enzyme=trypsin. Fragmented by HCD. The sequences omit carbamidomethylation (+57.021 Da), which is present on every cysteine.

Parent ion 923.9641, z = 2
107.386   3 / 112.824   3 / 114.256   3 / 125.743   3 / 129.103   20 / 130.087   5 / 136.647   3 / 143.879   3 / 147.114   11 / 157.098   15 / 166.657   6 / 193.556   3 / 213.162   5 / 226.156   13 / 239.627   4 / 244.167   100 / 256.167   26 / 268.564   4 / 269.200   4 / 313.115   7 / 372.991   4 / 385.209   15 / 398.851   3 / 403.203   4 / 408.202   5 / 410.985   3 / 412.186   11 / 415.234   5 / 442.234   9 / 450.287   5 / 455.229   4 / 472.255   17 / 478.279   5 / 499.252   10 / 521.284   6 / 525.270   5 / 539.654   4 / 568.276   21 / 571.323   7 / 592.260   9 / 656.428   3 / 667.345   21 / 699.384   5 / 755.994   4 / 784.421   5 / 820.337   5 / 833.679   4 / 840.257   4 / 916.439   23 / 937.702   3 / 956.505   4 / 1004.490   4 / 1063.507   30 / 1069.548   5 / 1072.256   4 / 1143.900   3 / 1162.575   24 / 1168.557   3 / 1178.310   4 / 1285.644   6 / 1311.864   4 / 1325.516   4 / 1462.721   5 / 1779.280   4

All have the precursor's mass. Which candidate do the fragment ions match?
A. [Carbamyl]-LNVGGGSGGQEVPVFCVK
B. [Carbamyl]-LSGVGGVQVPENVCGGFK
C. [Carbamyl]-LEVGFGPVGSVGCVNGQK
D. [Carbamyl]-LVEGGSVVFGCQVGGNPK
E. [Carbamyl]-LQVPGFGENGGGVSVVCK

D, i.e. [Carbamyl]-LVEGGSVVFGCQVGGNPK.

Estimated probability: 0.99
Fragment annotation:
129.103: a_1
130.087: y_1-NH3
147.114: y_1
157.098: b_1
226.156: y_2-H2O
244.167: y_2
256.167: b_2
385.209: b_3
415.234: y_4
442.234: b_4
455.229: y_5-NH3
472.255: y_5
499.252: b_5
568.276: b_6-H2O
571.323: y_6
667.345: b_7-H2O
699.384: y_7
784.421: b_8
916.439: y_9
1063.507: y_10
1162.575: y_11
1462.721: y_15